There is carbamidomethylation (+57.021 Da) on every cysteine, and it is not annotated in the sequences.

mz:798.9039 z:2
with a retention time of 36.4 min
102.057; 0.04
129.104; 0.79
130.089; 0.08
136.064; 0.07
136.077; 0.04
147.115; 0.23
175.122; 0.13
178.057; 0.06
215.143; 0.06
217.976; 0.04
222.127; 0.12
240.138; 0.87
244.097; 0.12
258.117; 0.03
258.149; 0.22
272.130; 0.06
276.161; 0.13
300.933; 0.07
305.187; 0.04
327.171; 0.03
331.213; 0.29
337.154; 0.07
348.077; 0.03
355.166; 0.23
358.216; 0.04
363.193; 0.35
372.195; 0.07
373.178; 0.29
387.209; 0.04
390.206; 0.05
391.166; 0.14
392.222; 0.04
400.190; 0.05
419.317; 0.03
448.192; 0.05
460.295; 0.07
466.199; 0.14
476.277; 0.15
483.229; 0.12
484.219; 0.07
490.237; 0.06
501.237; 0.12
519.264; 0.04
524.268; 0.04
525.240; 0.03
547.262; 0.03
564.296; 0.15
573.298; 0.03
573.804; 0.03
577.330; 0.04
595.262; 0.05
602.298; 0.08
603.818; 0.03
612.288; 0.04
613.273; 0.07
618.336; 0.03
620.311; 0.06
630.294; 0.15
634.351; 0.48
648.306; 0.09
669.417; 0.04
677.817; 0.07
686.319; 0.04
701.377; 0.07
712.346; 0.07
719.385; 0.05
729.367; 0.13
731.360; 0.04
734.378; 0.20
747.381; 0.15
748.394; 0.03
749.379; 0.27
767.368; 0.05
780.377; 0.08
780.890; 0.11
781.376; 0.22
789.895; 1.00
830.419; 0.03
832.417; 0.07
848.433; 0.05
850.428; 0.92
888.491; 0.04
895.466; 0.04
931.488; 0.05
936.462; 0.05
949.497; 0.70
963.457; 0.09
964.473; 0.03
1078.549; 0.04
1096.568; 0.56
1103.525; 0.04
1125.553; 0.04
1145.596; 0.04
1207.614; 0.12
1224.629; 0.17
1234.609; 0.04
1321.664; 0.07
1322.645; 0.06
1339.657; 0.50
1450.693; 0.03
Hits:
1. EKDQFVTDGTLSEK: secure
PTMs: none
Explained intensity: 74%
Backbone bonds with an ion: 13 of 13
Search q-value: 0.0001
Protein match: Uncharacterized protein (BTBSAS_80039, A0A1D2LHG5)
Taxon: Brochothrix thermosphacta
Labelled peaks:
mz,ion
147.12,y_1 +K
276.16,y_2 +E
363.19,y_3 +S
476.28,y_4 +L
577.33,y_5 +T
634.35,y_6 +G
749.38,y_7 +D
850.43,y_8 +T
949.50,y_9 +V
1096.57,y_10 +F
1224.63,y_11 +Q
1339.66,y_12 +D
734.38,y_13^2 +K
258.15,b_2 +EK
373.18,b_3 +D
501.24,b_4 +Q
648.31,b_5 +F
747.38,b_6 +V
848.43,b_7 +T
963.46,b_8 +D
1234.61,b_11 +GTL
1450.69,b_13 +SE
129.10,y_1-H2O
130.09,y_1-NH3
832.42,y_8-H2O
931.49,y_9-H2O
1078.55,y_10-H2O
603.82,y_11-H2O^2
240.14,b_2-H2O
355.17,b_3-H2O
483.23,b_4-H2O
630.29,b_5-H2O
729.37,b_6-H2O
830.42,b_7-H2O
1103.53,b_10-H2O
102.06,a_1
620.31,a_5
719.39,a_6
789.90,prec-H2O^2
215.14,int. TL
244.10,int. DQ
372.20,int. KDQ
391.17,int. DQF
490.24,int. DQFV
519.26,int. KDQF

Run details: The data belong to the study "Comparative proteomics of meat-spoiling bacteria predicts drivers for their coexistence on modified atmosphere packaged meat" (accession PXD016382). Sample conditions: material: bacterial cells; medium: meat simulation medium; time: exponential growth phase. The proteins were cleaved with trypsin. Acquisition details: instrument Q Exactive HF-X, fragmentation HCD.